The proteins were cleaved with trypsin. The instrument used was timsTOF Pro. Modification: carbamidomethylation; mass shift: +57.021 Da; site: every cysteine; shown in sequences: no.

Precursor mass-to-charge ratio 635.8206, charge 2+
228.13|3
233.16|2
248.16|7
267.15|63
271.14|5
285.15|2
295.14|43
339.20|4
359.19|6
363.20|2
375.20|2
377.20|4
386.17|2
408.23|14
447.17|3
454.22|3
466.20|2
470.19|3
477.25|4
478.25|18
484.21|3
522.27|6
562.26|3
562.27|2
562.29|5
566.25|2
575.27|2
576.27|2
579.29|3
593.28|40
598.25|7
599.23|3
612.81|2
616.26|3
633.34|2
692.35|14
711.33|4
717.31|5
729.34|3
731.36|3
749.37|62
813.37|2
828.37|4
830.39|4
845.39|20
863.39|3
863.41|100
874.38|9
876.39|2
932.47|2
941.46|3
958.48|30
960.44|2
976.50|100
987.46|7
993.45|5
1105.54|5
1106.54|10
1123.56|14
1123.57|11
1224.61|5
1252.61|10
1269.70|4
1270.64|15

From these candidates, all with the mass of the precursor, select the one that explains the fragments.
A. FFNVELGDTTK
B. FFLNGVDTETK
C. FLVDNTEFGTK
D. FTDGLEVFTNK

Option B: FFLNGVDTETK. Matched b and y ions by option: 5 for A, 14 for B, 3 for C and 2 for D.

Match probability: 99%
Ions assigned: 248.16 y2 | 377.20 y3 | 478.25 y4 | 593.28 y5 | 692.35 y6 | 749.37 y7 | 863.41 y8 | 976.50 y9 | 1123.56 y10 | 562.29 y10^2 | 295.14 b2 | 408.23 b3 | 522.27 b4 | 579.29 b5 | 359.19 y3-H2O | 575.27 y5-H2O | 731.36 y7-H2O | 845.39 y8-H2O | 958.48 y9-H2O | 1105.54 y10-H2O | 562.26 b5-NH3 | 267.15 a2 | 1270.64 precursor | 228.13 int(LN) | 271.14 int(NGV) | 285.15 int(LNG) | 375.20 int(FLN) | 447.17 int(DTET)